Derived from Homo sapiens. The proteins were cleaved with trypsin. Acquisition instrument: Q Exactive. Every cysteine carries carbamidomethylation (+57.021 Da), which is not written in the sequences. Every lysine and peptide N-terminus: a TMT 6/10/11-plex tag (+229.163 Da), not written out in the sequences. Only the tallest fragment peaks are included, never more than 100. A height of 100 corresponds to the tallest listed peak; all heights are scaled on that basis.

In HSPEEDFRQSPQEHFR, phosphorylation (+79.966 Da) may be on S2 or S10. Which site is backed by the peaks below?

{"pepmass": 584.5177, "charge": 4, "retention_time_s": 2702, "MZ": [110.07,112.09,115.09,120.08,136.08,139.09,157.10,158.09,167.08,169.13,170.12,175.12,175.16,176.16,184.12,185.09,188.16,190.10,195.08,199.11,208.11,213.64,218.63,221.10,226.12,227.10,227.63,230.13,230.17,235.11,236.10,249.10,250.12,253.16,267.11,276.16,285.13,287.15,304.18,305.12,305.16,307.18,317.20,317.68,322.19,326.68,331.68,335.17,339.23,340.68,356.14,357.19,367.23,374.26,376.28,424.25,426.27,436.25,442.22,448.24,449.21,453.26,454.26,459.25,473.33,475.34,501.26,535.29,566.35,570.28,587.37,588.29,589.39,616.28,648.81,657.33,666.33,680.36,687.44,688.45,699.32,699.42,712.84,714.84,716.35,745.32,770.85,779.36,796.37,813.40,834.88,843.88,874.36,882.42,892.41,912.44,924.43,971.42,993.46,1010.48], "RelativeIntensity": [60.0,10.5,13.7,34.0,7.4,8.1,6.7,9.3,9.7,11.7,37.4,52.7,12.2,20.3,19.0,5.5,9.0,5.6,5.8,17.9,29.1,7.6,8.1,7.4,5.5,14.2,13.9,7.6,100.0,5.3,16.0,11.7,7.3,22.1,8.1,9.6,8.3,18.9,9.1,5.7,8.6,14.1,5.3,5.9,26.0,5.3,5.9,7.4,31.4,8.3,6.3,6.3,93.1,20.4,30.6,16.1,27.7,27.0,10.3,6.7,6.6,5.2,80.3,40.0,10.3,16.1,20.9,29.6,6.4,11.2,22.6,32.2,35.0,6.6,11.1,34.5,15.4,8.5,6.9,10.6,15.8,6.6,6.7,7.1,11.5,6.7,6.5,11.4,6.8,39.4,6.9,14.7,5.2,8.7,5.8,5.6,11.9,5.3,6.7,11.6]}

HSPEEDFRQS(ph)PQEHFR, with S10 as the site. S10, not S2, is consistent with b2++ at 227.63, b2 at 454.26 and b6 at 924.43.

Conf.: 99%
Fragment assignments: 175.12 (y1), 322.19 (y2), 459.25 (y3), 230.13 (y3++), 588.29 (y4), 716.35 (y5), 813.40 (y6), 367.23 (b1), 184.12 (b1++), 454.26 (b2), 227.63 (b2++), 276.16 (b3++), 680.36 (b4), 340.68 (b4++), 924.43 (b6), 158.09 (y1-NH3), 304.18 (y2-H2O), 305.16 (y2-NH3), 442.22 (y3-NH3), 570.28 (y4-H2O), 699.32 (y5-NH3), 796.37 (y6-NH3), 882.42 (y7-H3PO4), 1010.48 (y8-H3PO4), 657.33 (y10-H3PO4++), 714.84 (y11-H3PO4++), 779.36 (y12-H3PO4++), 843.88 (y13-H3PO4++), 892.41 (y14-H3PO4++), 436.25 (b2-H2O), 218.63 (b2-H2O++), 331.68 (b4-H2O++), 712.84 (b10-H3PO4++), 339.23 (a1), 426.27 (a2), 157.10 (int(SP-CO)), 167.08 (int(SP-H2O)), 185.09 (int(SP)), 199.11 (int(PE-CO)), 226.12 (int(PQ)), 227.10 (int(PE)), 249.10 (int(EH-H2O)), 267.11 (int(EH)), 285.13 (int(HF)), 356.14 (int(PEE)), 110.07 (Imm-H), 112.09 (Imm-R-NH3), 120.08 (Imm-F), 230.17 (cleaved tag)